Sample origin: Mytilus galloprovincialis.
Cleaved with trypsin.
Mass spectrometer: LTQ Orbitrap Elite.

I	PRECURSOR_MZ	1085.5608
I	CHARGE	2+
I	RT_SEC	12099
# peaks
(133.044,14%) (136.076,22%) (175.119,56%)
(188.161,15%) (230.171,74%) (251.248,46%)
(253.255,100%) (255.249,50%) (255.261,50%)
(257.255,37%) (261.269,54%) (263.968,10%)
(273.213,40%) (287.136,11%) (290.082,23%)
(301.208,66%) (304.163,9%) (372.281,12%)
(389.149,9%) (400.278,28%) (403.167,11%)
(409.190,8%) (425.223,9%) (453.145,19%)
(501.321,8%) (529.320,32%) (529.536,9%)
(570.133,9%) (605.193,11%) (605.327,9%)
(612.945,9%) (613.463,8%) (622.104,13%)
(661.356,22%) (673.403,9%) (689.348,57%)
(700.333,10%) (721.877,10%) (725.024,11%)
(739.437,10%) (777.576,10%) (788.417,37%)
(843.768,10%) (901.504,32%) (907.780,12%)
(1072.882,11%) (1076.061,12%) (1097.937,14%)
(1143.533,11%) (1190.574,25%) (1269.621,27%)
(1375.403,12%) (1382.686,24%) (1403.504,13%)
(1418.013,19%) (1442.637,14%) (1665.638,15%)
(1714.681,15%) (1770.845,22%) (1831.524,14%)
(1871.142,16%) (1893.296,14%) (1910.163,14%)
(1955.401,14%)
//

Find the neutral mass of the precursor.
2169.107 Da, found by subtracting 1.00728 from the m/z and multiplying the difference by 2.

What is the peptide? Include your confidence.
[TMT6plex]-AVEC[Carbamidomethyl]VLC[Carbamidomethyl]EYVLSTLER
Chance of being right: 0.99

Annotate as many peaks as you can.
whole tag 230.171, b1 301.208, b4 689.348, y1 175.119, a1 273.213, b5 788.417, b6 901.504, b3 529.320, b2 400.278, y10 1269.621, b8 1190.574, y11 1382.686, y14 1770.845, Y immonium 136.076, a4 661.356, internal-C[Carbamidomethyl]EY 453.145, C(cam) immonium 133.044, a2 372.281, internal-LC[Carbamidomethyl]E 403.167, y2-NH3 287.136, y5 605.327, internal-VEC[Carbamidomethyl] 389.149, y2 304.163, a3 501.321

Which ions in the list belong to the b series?
b1, b2, b3, b4, b5, b6 and b8.

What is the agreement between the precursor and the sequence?
Taking 1085.5579 as the calculated m/z, the error equals +2.7 ppm.

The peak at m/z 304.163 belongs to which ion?
Peak at m/z 304.163, assigned y2: the last 2 residues (ER), charge 1+.